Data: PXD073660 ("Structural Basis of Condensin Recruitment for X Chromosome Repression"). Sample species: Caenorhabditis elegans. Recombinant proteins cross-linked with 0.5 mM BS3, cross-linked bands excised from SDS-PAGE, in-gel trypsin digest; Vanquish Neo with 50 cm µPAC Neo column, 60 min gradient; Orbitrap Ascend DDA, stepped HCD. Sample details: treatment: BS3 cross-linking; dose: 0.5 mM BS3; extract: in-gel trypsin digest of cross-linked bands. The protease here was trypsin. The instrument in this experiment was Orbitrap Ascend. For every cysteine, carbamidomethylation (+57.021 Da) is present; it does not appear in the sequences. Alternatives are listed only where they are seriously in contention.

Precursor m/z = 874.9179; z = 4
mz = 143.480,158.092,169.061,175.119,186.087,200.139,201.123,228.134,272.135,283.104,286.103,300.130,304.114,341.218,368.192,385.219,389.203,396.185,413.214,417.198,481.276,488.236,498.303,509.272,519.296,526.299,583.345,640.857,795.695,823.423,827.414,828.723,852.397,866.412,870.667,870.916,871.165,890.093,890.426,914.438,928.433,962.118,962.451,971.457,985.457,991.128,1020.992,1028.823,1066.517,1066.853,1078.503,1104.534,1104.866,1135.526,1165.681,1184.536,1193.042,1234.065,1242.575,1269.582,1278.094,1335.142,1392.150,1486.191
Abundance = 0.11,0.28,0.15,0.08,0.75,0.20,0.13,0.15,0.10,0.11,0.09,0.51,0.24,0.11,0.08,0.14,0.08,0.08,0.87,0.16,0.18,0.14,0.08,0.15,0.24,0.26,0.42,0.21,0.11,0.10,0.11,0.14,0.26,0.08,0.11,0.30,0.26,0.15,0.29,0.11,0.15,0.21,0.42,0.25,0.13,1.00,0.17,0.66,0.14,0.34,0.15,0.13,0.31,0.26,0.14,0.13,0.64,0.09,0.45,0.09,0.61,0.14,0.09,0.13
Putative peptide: no peptide assigned
Precursor neutral mass: 3495.642 Da